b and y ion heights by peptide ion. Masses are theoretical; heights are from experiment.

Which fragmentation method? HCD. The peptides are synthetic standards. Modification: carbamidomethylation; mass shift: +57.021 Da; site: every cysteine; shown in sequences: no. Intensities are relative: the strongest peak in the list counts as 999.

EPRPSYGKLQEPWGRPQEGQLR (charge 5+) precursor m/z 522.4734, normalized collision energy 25
BEGIN PEAKS
175.1190:23 y1
237.1452:4 y4++
288.2030:22 y2
409.5511:9 y10+++
414.2221:15 y7++
416.2616:14 y3
441.9021:710 y11+++
473.2831:48 y4
492.2727:16 y8++
520.7834:999 y9++
523.6000:22 b13+++
565.2971:6 y14+++
578.8091:14 b10++
602.3256:31 y5
607.9955:15 y15+++
613.8231:502 y10++
626.9918:225 b16+++
627.0026:225 y16+++
643.3304:10 b11++
662.3495:812 y11++
669.6780:9 b17+++
681.3571:81 y17+++
710.3677:43 y18+++
726.8707:27 y12++
790.9000:14 y13++
827.4370:13 y7
847.4421:20 y14++
END PEAKS

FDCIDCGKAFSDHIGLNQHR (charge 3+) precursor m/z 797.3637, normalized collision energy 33
BEGIN PEAKS
175.1190:334 y1
263.1026:162 b2
423.1333:559 b3
487.7676:101 y8++
554.2794:164 y4
667.3634:148 y5
697.8499:155 y12++
724.3849:999 y6
777.3110:99 b13++
790.4080:139 y14++
837.4689:343 y7
870.4233:182 y15++
927.9368:268 y16++
974.5279:245 y8
1064.4941:121 y18++
1323.6553:119 y11
1394.6924:147 y12
END PEAKS

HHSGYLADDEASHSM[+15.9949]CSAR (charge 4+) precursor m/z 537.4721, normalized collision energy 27
BEGIN PEAKS
175.1190:11 y1
246.1561:6 y2
275.1251:81 b2
291.6246:77 b5++
348.1666:205 b6++
383.6852:141 b7++
419.1786:53 b4
422.8328:8 y11+++
432.6762:42 y7++
441.1987:77 b8++
461.1751:8 y12+++
476.1922:108 y8++
484.8541:33 y13+++
493.2188:30 y4
498.7121:41 b9++
511.7108:198 y9++
522.5488:27 y14+++
563.2334:10 b10++
576.2321:198 y10++
582.2419:719 b5
633.7455:438 y11++
640.2542:13 y5
691.2590:999 y12++
695.3260:344 b6
726.7775:843 y13++
727.2862:512 y6
766.3631:66 b7
783.3196:83 y14++
864.3451:40 y7
881.3900:9 b8
951.3771:48 y8
END PEAKS

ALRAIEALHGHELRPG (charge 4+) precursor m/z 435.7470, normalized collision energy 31
BEGIN PEAKS
171.1184:30 b3++
173.0921:145 y2
185.1284:59 b2
206.6370:38 b4++
263.1790:18 b5++
301.4912:120 y8+++
327.7003:37 b6++
329.1932:88 y3
339.1859:54 y9+++
341.2296:157 b3
354.6930:83 y6++
362.8650:55 y10+++
383.2037:204 y7++
390.5561:17 b11+++
405.8792:10 y11+++
412.2667:285 b4
433.5703:5 b12+++
442.2773:253 y4
451.7332:999 y8++
471.2650:15 b13+++
488.2903:27 b9++
508.2752:261 y9++
516.8011:39 b10++
519.2866:296 y14+++
523.2987:36 b14+++
525.3508:330 b5
543.7938:467 y10++
556.9813:459 y15+++
571.3198:284 y5
585.3306:45 b11++
608.3151:366 y11++
649.8518:13 b12++
654.3933:277 b6
664.8571:10 y12++
700.3757:13 y13++
708.3787:176 y6
725.4304:175 b7
765.4002:410 y7
838.5145:46 b8
902.4591:56 y8
975.5734:7 b9
1015.5432:5 y9
1032.5948:15 b10
END PEAKS

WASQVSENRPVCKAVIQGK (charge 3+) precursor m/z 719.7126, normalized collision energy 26
BEGIN PEAKS
147.1128:107 y1
204.1343:68 y2
258.1237:197 b2
332.1928:85 y3
572.2827:60 b5
685.3903:75 y12++
749.9116:78 y13++
793.4276:606 y14++
842.9618:478 y15++
906.9911:167 y16++
913.4725:67 b16++
950.5071:999 y17++
977.5018:63 b17++
986.0256:402 y18++
1099.6293:57 y10
END PEAKS

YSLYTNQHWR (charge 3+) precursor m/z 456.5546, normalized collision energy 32
BEGIN PEAKS
175.1190:251 y1
249.6322:37 y3++
251.1026:218 b2
361.1983:478 y2
364.1867:52 b3
370.6830:136 y5++
421.2068:475 y6++
498.2572:431 y3
502.7385:647 y7++
559.2805:123 y8++
602.7965:97 y9++
626.3157:253 y4
740.3587:572 y5
841.4064:999 y6
1004.4697:553 y7
END PEAKS